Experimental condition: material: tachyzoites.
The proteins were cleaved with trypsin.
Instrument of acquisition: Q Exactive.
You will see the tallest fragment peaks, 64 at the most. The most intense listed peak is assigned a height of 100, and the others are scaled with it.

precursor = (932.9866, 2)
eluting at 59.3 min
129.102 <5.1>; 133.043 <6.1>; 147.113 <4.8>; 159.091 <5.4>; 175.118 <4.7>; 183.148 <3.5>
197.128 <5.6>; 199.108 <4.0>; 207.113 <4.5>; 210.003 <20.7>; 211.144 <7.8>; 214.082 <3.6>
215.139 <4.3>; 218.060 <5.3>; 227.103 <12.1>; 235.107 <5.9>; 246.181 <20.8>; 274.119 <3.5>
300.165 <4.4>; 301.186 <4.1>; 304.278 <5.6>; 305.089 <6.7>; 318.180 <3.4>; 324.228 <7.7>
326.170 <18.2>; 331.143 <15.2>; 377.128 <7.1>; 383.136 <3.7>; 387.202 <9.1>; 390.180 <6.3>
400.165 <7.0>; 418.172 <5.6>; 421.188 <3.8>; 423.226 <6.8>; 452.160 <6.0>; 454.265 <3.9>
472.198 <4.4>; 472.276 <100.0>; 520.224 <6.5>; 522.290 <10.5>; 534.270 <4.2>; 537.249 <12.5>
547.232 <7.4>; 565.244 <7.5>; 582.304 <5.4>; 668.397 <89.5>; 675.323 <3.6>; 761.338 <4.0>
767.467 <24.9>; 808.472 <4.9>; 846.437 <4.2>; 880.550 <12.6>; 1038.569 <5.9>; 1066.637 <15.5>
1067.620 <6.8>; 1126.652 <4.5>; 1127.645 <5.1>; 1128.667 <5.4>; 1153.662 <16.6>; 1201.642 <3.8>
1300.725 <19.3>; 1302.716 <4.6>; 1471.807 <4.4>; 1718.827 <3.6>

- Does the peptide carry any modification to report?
  Yes; carbamidomethylation on C3.

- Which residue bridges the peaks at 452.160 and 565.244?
  Observed 113.084, residue mass 113.084, matched to leucine or isoleucine (L/I).

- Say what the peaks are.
  129.102: y1-18
133.043: immonium C(cam)
147.113: y1
159.091: immonium W
197.128: int. VP
199.108: int. PE-28
207.113: a2
218.060: int. C(cam)G
227.103: int. PE
235.107: b2
246.181: y2
274.119: int. SW
305.089: int. SC(cam)G
318.180: int. GLF
326.170: int. VPE
331.143: int. C(cam)GL
377.128: b3-18
387.202: int. SWL
418.172: int. SC(cam)GL
421.188: int. FSW
423.226: int. PVPE
452.160: b4
454.265: y4-18
472.276: y4
522.290: int. PVPEV
534.270: int. LFSW
537.249: a5
547.232: b5-18
565.244: b5
668.397: y6
767.467: y7
880.550: y8
1066.637: y9
1153.662: y10
1300.725: y11

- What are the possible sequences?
  FSC(cam)GLFSWLVPVPEVK
Confidence in the match: very strong, 99%

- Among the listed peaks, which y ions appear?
  y1, y2, y4, y6, y7, y8, y9, y10 and y11.